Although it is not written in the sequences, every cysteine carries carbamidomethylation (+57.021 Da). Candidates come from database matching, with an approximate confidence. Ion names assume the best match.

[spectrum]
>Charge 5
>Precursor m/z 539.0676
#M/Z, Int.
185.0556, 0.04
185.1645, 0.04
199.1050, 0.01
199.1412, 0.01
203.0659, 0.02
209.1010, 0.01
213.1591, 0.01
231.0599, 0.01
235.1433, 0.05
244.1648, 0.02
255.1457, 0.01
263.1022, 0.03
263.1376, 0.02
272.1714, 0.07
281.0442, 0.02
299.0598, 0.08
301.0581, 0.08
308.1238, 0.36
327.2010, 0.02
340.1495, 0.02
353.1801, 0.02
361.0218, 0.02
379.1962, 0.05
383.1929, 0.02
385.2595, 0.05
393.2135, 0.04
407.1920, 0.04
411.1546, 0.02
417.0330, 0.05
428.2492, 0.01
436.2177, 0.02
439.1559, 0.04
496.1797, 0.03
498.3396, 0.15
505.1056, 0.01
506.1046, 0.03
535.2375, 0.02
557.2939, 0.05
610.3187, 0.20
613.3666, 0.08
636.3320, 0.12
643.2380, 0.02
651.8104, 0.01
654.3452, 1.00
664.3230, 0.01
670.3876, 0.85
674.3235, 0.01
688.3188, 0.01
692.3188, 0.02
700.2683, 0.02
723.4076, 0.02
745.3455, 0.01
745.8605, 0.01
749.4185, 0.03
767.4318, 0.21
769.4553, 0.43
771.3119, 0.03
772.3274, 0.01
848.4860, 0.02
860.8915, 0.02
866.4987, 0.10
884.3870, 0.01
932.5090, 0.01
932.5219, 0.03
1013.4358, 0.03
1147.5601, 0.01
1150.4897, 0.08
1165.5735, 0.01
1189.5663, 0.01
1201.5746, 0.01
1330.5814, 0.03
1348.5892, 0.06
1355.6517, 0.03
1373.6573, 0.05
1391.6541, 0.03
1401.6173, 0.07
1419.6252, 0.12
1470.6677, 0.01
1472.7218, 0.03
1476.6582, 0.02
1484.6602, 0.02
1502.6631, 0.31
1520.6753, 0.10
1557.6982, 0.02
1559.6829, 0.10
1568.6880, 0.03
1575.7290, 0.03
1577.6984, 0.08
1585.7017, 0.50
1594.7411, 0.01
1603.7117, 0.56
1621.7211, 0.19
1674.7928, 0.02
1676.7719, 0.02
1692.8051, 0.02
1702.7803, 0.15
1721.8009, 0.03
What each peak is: no ion series assigned
First choice: no reliable match
Neutral mass: 2690.302 Da

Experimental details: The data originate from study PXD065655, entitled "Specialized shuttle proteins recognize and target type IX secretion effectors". Source species: Flavobacterium johnsoniae. Sample details: strain: CJ1827 (streptomycin-resistant derivative of ATCC 17061); material: cell lysate; medium: Casitone Yeast Extract (CYE); extract: anti-GFP co-immunoprecipitation after DSSO cross-linking. Proteolysis: trypsin. Spectra from Q Exactive Plus. The peak lists were processed by MaxQuant, which moves fragments of known charge to their 1+ m/z.